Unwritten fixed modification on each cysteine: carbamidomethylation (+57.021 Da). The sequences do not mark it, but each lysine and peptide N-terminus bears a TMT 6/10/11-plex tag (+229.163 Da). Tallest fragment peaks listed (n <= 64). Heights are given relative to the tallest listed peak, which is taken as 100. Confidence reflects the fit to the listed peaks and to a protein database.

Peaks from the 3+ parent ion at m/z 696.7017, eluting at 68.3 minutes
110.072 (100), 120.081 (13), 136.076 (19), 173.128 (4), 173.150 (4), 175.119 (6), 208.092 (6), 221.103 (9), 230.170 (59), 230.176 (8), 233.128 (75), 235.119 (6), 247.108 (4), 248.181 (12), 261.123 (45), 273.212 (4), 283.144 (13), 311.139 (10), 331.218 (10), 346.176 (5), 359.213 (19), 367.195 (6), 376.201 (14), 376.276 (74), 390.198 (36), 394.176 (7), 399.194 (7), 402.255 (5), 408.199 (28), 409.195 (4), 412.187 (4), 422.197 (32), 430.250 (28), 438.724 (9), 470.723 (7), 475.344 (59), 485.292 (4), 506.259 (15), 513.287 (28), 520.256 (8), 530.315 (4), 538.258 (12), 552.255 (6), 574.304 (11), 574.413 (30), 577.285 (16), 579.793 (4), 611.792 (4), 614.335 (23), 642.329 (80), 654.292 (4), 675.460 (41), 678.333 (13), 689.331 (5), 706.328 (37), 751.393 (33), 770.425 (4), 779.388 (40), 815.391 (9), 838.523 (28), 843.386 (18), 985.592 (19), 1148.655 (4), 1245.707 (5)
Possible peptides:
1. EAM[+15.9949]EHPYFYTVVK	firm
Modified residues: oxidation on M3; Formula: C92[13C]8H148N18[15N]2O26S; Monoisotopic mass: 2087.0803 Da; Mass error: +1.4 ppm; Backbone bonds with an ion: 12 of 12; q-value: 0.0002; Order not shown by the fragments: none
Matched peaks: Imm-H = 110.072 | Imm-F = 120.081 | Imm-Y = 136.076 | cleaved tag = 230.170 | internal PY-CO = 233.128 | internal HP = 235.119 | internal PY = 261.123 | internal YF-CO = 283.144 | internal YF = 311.139 | a1 = 331.218 | b1 = 359.213 | y1 = 376.276 | internal FYT-H2O = 394.176 | a2 = 402.255 | internal FYT = 412.187 | b5^2 = 422.197 | b2 = 430.250 | b6^2 = 470.723 | y2 = 475.344 | b3-CH4SO = 513.287 | b7^2 = 552.255 | y3 = 574.413 | b3 = 577.285 | b4-CH4SO = 642.329 | y4 = 675.460 | a4 = 678.333 | b4 = 706.328 | b5-CH4SO = 779.388 | a5 = 815.391 | y5 = 838.523 | b5 = 843.386 | y6 = 985.592 | y7 = 1148.655 | y8 = 1245.707

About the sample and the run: Taxonomy: Homo sapiens. Recorded for this sample: run type: fraction series; material: cells; fraction: 5. The proteins underwent trypsin digestion. MS instrument: Q Exactive HF | fragmentation: HCD.